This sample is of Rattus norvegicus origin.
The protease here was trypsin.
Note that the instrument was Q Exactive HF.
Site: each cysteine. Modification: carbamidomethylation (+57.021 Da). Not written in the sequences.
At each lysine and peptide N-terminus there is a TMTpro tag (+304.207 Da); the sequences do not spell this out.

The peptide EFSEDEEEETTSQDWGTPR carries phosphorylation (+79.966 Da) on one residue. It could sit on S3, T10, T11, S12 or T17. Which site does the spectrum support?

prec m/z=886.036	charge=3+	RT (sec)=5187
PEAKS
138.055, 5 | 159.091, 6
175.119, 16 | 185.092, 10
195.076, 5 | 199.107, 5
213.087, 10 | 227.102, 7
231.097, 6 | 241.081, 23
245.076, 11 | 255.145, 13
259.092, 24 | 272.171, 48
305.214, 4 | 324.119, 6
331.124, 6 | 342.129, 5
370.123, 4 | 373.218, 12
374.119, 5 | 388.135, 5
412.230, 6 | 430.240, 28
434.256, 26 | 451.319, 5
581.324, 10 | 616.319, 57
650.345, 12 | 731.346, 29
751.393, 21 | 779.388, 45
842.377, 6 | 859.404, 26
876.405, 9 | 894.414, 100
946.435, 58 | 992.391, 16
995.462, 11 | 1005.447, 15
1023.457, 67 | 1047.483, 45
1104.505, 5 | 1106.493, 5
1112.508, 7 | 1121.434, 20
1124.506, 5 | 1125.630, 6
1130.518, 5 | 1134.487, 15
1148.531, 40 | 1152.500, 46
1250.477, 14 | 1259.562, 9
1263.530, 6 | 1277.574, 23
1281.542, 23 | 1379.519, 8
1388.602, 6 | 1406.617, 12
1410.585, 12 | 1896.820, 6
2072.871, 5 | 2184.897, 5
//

There is a fit between b6 at 1121.434, y10 at 1148.531 and y11 at 1277.574 and S3, and none between b6 at 1121.434, y10 at 1148.531 and y11 at 1277.574 and T10. Localization to S3 is in line with y9 at 1047.483, y10 at 1148.531 and y11 at 1277.574; localization to T11 is not. A modification at S3 accounts for y8 at 946.435, y9 at 1047.483 and y10 at 1148.531, whereas one at S12 does not. EFS(ph)EDEEEETTSQDWGTPR, modified at S3.

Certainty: 0.99
Matched peaks: y1 175.119, y2 272.171, y3 373.218, y4 430.240, y5 616.319, y6 731.346, y7 859.404, y8 946.435, y9 1047.483, y10 1148.531, y11 1277.574, y12 1406.617, b1 434.256, b2 581.324, b5 992.391, b6 1121.434, b7 1250.477, b8 1379.519, y2-NH3 255.145, y4-H2O 412.230, y7-NH3 842.377, y10-H2O 1130.518, y11-H2O 1259.562, y12-H2O 1388.602, b3-H3PO4 650.345, b4-H3PO4 779.388, b5-H3PO4 894.414, b6-H3PO4 1023.457, b7-H3PO4 1152.500, b8-H3PO4 1281.542, b9-H3PO4 1410.585, int(TP) 199.107, int(ET-H2O) 213.087, int(ET) 231.097, int(EE-H2O) 241.081, int(ED) 245.076, int(EE) 259.092, int(SQD) 331.124, int(EEE-H2O) 370.123, int(EDE) 374.119, int(EEE) 388.135, immonium W 159.091, whole tag 305.214